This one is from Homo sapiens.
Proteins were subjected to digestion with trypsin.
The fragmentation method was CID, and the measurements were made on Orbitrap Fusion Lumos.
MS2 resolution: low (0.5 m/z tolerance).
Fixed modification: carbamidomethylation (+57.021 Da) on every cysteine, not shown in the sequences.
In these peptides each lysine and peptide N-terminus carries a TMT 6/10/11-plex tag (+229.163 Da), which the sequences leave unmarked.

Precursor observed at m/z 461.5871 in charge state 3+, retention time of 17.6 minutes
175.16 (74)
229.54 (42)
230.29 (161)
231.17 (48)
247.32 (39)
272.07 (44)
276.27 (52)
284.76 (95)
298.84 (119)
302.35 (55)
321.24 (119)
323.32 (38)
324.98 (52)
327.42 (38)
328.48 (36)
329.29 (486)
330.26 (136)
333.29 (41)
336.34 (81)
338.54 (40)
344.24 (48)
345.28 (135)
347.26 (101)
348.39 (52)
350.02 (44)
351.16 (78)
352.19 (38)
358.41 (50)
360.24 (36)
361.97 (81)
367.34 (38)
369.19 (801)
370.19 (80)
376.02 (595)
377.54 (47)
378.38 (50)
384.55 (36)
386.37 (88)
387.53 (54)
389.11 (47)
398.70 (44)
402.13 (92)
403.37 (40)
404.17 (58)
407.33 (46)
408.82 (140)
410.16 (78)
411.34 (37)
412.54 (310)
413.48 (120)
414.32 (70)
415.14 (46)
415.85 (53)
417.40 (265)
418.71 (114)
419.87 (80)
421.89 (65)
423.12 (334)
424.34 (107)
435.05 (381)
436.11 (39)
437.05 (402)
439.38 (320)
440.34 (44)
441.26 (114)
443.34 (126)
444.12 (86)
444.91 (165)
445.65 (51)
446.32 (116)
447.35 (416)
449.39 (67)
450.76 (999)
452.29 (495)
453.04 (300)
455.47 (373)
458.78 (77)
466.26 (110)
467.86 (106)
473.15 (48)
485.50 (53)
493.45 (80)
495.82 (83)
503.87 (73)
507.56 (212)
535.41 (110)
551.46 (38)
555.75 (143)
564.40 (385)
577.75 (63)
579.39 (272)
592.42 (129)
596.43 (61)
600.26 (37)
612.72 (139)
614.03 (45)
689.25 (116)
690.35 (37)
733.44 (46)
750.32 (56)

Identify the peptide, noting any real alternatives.
RPLPGPS[Phospho]PPR [99%]

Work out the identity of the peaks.
450.76 = y8^2; 369.19 = y3; 376.02 = b5^2; 579.39 = b3-NH3; 507.56 = b8-H3PO4^2 or b7^2; 298.84 = b3^2; 466.26 = b2-NH3; 347.26 = b4^2; 386.37 = b1; 370.19 = y3 M+1; 458.78 = b7-H3PO4^2; 175.16 = y1; 596.43 = b3

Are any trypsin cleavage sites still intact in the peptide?
Zero.